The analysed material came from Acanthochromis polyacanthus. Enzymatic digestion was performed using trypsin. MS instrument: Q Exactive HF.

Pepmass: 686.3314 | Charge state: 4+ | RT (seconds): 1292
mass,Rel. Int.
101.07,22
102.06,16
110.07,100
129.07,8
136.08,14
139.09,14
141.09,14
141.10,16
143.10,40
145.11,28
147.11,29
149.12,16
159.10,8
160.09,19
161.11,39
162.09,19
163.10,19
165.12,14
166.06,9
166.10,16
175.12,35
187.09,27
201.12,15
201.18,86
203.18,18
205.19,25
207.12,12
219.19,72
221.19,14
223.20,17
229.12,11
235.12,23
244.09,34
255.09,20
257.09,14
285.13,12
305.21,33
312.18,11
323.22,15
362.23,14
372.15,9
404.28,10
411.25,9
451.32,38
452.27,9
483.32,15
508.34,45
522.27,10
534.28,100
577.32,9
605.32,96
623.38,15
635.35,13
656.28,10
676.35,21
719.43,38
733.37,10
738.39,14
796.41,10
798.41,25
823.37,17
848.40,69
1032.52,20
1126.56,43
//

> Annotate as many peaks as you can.
101.07 imm. Q, 110.07 imm. H, 136.08 imm. Y, 244.09 internal-GDA, 305.21 whole tag, 362.23 b1, 372.15 internal-DQQ, 451.32 y1, 508.34 y2, 534.28 b3, 577.32 a4, 605.32 b4, 676.35 b5, 733.37 b6, 738.39 y4, 848.40 b7, 1126.56 y7

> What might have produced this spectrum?
  [iTRAQ8plex]-GGDAAGDLDQQFHPYQDDGK[iTRAQ8plex], probability 99%
Probably mixed in: [iTRAQ8plex]-FTQDTQPHYIYSPR, 3+, precursor 686.35. Ions: 175.12 y1, 522.27 y4, 635.35 y5, 796.41 b4, 798.41 y6, 1032.52 y8